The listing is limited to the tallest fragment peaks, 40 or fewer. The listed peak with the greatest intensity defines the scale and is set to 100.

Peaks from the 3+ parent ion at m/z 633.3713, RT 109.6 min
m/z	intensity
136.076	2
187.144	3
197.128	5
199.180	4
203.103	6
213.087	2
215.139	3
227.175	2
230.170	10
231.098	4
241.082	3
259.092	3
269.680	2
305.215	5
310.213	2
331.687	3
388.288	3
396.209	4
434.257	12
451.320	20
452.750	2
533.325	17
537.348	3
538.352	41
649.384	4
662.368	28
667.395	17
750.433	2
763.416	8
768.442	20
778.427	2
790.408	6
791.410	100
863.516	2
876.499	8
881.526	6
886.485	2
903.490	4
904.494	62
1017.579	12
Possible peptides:
#1 [TMTpro]-EVEELILTESK[TMTpro] [near certain, 99%]
Monoisotopic mass: 1897.0905 Da
Precursor mass error: +0.8 ppm
Intensity explained: 91%
Backbone bonds with an ion: 10 of 10
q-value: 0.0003
Protein match: Apoptosis inhibitor 5 (API5, Q9BZZ5)
Precursor neutral mass: 1897.092 Da
Marked peaks: 451.320: y_1 | 538.352: y_2 | 269.680: y_2²⁺ | 667.395: y_3 | 768.442: y_4 | 881.526: y_5 | 434.257: b_1 | 533.325: b_2 | 662.368: b_3 | 791.410: b_4 | 904.494: b_5 | 1017.579: b_6 | 649.384: y_3-H2O | 750.433: y_4-H2O | 863.516: y_5-H2O | 886.485: b_5-H2O | 763.416: a_4 | 876.499: a_5 | 187.144: internal-LT-CO | 197.128: internal-LT-H2O | 199.180: internal-LI-CO | 203.103: internal-TE-CO | 213.087: internal-TE-H2O | 215.139: internal-LT | 227.175: internal-LI | 231.098: internal-TE | 241.082: internal-EE-H2O | 259.092: internal-EE | 305.215: cleaved tag

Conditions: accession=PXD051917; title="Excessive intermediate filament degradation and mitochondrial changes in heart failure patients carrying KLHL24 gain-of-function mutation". Organism(s): Homo sapiens. The peptides come from proteins digested with trypsin. MS/MS on Orbitrap Exploris 480, fragmentation by HCD.